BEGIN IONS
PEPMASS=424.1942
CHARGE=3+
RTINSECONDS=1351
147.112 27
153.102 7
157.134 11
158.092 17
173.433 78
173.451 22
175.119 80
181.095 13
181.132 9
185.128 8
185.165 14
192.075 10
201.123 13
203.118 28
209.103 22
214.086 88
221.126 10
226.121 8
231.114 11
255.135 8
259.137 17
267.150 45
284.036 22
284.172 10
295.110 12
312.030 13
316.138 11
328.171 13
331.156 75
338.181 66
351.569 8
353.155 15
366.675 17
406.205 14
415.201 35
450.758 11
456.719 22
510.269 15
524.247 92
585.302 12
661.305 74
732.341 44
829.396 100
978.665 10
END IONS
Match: FFM[Oxidation]PAHGEYR
Confidence: very strong, 99%
Next best: nothing close
Chemical formula: C59H79N15O15S
Theoretical neutral mass: 1269.5601 Da
Precursor error: +0.5 ppm
Matched intensity: 55%
Protein: Ribonuclease J (rnj, Q18BF6)
Observed mass: 1269.561 Da
Stretches of unproven order: F1-M3, G7-E8
Marked peaks: y1-NH3+ (158.092) | y1+ (175.119) | int(AH) (209.103) | a2+ (267.150) | int(FM[Oxidation]) (295.110) | y5++ (331.156) | y2+ (338.181) | y6++ (366.675) | y7++ (415.201) | y4+ (524.247) | y5+ (661.305) | y6+ (732.341) | y7+ (829.396)

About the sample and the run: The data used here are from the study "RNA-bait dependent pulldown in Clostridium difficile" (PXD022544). Sample: Clostridioides difficile 630. Bait RNAs coupled to adaptor-biotin streptavidin Dynabeads M-270; lysate applied, washed, eluted with LDS sample buffer; LC-MS/MS on Orbitrap Fusion. The sample: strain: 630; material: cell lysate; extract: RNA-bait pull-down eluate (streptavidin beads). Proteolytic enzyme: trypsin. Precursors were fragmented using HCD; instrument: Orbitrap Fusion.